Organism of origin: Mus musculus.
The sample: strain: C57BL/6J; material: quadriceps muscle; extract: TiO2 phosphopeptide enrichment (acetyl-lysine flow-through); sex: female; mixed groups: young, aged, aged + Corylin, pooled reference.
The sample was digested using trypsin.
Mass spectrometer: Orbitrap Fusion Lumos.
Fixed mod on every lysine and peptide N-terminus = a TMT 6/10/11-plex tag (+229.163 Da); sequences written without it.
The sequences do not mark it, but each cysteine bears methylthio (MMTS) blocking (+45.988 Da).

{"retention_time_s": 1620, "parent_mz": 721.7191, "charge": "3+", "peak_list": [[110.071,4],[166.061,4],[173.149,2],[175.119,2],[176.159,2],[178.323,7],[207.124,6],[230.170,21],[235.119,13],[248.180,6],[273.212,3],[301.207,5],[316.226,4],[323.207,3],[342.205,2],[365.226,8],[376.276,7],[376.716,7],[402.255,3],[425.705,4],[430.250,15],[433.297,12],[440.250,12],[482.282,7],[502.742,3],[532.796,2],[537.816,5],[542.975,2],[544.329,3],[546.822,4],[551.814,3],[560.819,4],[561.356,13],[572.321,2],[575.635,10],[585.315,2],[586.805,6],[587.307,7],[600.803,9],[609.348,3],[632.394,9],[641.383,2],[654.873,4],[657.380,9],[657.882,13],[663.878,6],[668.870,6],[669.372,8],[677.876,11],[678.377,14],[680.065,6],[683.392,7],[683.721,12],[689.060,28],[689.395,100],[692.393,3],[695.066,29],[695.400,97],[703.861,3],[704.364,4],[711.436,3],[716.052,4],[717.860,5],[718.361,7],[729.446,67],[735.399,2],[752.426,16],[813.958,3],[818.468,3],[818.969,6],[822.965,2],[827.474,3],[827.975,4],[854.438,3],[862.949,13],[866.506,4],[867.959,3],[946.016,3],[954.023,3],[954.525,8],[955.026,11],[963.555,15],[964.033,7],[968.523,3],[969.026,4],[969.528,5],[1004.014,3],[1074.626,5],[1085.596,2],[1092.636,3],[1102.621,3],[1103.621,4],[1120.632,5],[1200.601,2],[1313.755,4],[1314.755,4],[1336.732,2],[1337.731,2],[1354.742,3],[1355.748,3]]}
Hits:
1. AEPRS(+79.97)PGPVPHPAQGK (0.99)
Modified residues: phosphorylation on S5 | Formula: C87[13C]8H154N25[15N]2O28P | Mass error: -2.2 ppm | Species: Mus musculus | Cleavage: one end was not made by the enzyme | Stretches of unproven order: P3-R4, P6-G7, P8-V9
Peak identities: 110.071 -> imm H, 230.170 -> tag ion, 273.212 -> a(1)+, 301.207 -> b(1)+, 342.205 -> b(4)++, 365.226 -> y(5)++, 376.276 -> y(1)+, 376.716 -> b(5)-H3PO4++, 402.255 -> a(2)+, 425.705 -> b(5)++, 430.250 -> b(2)+, 433.297 -> y(2)+, 482.282 -> y(7)++, 502.742 -> b(7)++, 544.329 -> y(3)-NH3+, 551.814 -> b(9)-H3PO4++, 561.356 -> y(3)+, 585.315 -> int. PGPVPH, 600.803 -> b(9)++, 632.394 -> y(4)+, 657.380 -> y(11)++, 657.882 -> y(11)++ isotope, 668.870 -> b(11)-H3PO4++, 669.372 -> b(11)-H3PO4++ isotope, 689.060 -> prec-H3PO4+++, 716.052 -> prec-NH3+++, 717.860 -> b(11)++, 718.361 -> b(11)++ isotope, 729.446 -> y(5)+, 752.426 -> b(5)-H3PO4+, 818.468 -> y(14)-H3PO4++, 866.506 -> y(6)+, 963.555 -> y(7)+, 1102.621 -> b(9)-H3PO4+, 1200.601 -> b(9)+, 1313.755 -> y(11)+, 1314.755 -> y(11)+ isotope, 1336.732 -> b(11)-H3PO4+, 1337.731 -> b(11)-H3PO4+ isotope